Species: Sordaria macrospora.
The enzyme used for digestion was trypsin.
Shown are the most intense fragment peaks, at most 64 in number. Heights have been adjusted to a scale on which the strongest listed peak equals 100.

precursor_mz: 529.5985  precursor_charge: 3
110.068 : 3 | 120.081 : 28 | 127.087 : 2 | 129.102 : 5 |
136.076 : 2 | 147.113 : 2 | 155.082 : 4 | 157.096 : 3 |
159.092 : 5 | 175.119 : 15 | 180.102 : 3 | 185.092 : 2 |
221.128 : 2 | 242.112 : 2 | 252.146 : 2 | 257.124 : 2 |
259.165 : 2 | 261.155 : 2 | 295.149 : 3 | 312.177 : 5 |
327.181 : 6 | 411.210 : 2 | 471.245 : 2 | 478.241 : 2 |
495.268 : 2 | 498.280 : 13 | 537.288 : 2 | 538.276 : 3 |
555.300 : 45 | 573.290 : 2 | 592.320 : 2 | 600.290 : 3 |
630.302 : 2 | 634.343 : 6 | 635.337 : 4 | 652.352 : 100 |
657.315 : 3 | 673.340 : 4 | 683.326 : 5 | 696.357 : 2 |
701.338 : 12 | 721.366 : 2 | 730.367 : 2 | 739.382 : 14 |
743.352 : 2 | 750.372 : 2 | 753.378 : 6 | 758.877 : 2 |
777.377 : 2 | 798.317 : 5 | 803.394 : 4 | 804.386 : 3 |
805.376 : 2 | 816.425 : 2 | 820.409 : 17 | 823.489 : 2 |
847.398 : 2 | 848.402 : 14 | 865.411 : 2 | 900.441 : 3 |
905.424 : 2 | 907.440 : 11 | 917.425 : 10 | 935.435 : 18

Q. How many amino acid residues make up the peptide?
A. It contains 14 residues.

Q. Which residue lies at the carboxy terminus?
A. It is arginine (R).

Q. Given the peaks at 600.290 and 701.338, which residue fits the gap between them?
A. They sit 101.048 apart, and that matches threonine (T) (residue mass 101.048).

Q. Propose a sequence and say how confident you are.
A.
#1 AGWRETFSPGSVHR [99%]

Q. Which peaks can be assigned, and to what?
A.
  175.119 y1
  312.177 y2
  498.280 y4
  555.300 y5
  652.352 y6
  739.382 y7
  471.245 b4
  600.290 b5
  701.338 b6
  848.402 b7
  935.435 b8
  295.149 y2-NH3
  537.288 y5-H2O
  538.276 y5-NH3
  634.343 y6-H2O
  721.366 y7-H2O
  683.326 b6-H2O
  917.425 b8-H2O
  673.340 a6
  820.409 a7
  907.440 a8
  127.087 int. PG-CO
  155.082 int. PG
  157.096 int. SP-CO
  185.092 int. SP
  242.112 int. SPG
  478.241 int. PGSVH
  120.081 immonium F
  159.092 immonium W

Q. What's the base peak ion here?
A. At m/z 652.352 the ion is y6, which denotes the last 6 residues (PGSVHR), charge 1+.

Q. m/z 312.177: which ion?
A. The peak at m/z 312.177 is y2: the last 2 residues (HR), charge 1+.

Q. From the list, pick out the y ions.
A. y1, y2, y4, y5, y6 and y7.

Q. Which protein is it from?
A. Calpain catalytic domain-containing protein (SMACR_04079, A0A8S8ZMG9), residues 174 to 187.